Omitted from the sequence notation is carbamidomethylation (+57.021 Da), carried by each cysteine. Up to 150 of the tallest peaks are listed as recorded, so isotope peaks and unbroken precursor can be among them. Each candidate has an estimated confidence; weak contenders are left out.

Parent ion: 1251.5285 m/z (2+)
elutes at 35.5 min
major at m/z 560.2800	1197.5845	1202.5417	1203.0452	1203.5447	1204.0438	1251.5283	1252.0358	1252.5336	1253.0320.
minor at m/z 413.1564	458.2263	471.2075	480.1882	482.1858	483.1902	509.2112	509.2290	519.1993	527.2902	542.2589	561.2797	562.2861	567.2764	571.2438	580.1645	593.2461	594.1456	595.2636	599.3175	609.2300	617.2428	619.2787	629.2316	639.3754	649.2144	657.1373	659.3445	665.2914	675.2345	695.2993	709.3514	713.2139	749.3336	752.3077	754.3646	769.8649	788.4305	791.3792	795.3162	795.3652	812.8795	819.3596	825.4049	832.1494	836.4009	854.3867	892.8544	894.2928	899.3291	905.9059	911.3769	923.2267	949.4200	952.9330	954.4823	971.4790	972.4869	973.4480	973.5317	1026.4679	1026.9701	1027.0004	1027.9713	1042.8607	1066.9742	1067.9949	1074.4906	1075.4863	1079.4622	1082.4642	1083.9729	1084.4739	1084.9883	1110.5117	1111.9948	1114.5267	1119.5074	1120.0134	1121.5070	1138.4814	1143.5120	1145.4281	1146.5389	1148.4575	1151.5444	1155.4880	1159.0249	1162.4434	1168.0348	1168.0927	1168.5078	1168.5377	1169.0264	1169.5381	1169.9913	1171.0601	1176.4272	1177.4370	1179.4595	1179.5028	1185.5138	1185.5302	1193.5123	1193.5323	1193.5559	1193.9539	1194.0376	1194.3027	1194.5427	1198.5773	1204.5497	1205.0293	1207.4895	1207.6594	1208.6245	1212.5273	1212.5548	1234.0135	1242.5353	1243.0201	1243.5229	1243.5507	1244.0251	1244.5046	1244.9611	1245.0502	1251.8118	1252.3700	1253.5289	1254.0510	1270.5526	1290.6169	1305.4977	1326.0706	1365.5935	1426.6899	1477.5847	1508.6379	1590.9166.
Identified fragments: 560.2800 is y6, 659.3445 is y7 +V, 971.4790 is y10 +PSQ, 1197.5845 is y12 +PE, 1026.4679 is y19++, 1083.9729 is y20++ +D, 1119.5074 is y21++ +A, 1168.0348 is y22++ +P, 580.1645 is b5, 1176.4272 is b10, 1305.4977 is b11 +E, 542.2589 is y6-H2O, 954.4823 is y10-NH3, 952.9330 is y18-H2O++, 1075.4863 is y20-NH3++, 1110.5117 is y21-H2O++, 1159.0249 is y22-H2O++, 482.1858 is b5-H3PO4, 595.2636 is b6-H3PO4, 675.2345 is b6-H2O, 819.3596 is b8-H3PO4, 899.3291 is b8-H2O, 1207.4895 is b11-H3PO4, 1155.4880 is b22-H2O++, 1202.5417 is prec-H3PO4++, 1242.5353 is prec-H2O++, 1243.0201 is prec-NH3++, 1251.5283 is prec++, 483.1902 is b5-H3PO4 13C, 561.2797 is y6 13C, 562.2861 is y6 13C2, 1026.9701 is y19++ 13C, 1084.4739 is y20++ 13C, 1120.0134 is y21++ 13C, 1168.5377 is y22++ 13C, 1177.4370 is b10 13C, 1198.5773 is y12 13C, 1203.0452 is prec-H3PO4++ 13C, 1203.5447 is prec-H3PO4++ 13C2, 1204.0438 is prec-H3PO4++ 13C3, 1243.5229 is prec-NH3++ 13C, 1244.0251 is prec-NH3++ 13C2, 1252.0358 is prec++ 13C, 1252.5336 is prec++ 13C2, 1253.0320 is prec++ 13C3
Proposed peptide: S[Phospho]PADELSHCVEPEPSQVPGGSSR, 0.99
Chemical formula: C99H157N30O42PS | Theoretical neutral mass: 2501.0530 Da | Share of listed intensity explained: 64% | Cleavages seen: 10 of 22 | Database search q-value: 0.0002 | Protein: Synaptotagmin-like protein 2 (SYTL2, Q9HCH5) | Location: 460-482 | Species: Homo sapiens | Order not shown by the fragments: L6-V10, P12-E13, P14-Q16, P18-R23

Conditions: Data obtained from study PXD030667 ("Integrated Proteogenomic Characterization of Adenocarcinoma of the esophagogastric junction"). Sample source (organism): Homo sapiens. The sample was digested using trypsin. The data come from autoflex.